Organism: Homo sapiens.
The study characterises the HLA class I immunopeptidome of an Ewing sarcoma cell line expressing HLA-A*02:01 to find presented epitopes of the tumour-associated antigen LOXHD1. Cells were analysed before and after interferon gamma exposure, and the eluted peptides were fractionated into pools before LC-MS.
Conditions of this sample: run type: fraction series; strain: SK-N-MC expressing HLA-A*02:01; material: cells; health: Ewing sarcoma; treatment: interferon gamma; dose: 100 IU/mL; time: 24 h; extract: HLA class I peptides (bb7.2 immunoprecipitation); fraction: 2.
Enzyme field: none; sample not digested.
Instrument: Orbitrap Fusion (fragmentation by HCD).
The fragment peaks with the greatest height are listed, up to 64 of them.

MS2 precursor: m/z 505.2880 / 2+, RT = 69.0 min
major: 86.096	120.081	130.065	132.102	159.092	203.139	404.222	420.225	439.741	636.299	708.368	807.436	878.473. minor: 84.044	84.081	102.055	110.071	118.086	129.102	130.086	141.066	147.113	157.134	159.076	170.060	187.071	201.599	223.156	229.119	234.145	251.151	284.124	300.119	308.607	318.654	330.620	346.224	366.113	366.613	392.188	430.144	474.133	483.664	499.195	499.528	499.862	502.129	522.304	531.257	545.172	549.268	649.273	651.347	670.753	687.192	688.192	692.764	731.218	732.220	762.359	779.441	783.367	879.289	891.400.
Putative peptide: HLLSAEGVAL (almost certain)
Modifications: none | Chemical formula: C45H76N12O14 | Precursor error: +1.0 ppm | Explained intensity: 38% | Bonds covered: 6 of 9 | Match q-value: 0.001 | Taxon: Homo sapiens | Neutral mass: 1008.561 Da
Fragment matches: 84.044 (E-18 immonium), 86.096 (L/I immonium), 102.055 (E immonium), 110.071 (H immonium), 132.102 (y(1)), 203.139 (y(2)), 223.156 (a(2)), 251.151 (b(2)), 346.224 (b(3)-18), 404.222 (b(8)(2+)), 439.741 (b(9)(2+)), 522.304 (b(5)), 651.347 (b(6)), 708.368 (b(7)), 779.441 (a(8)), 807.436 (b(8)), 878.473 (b(9))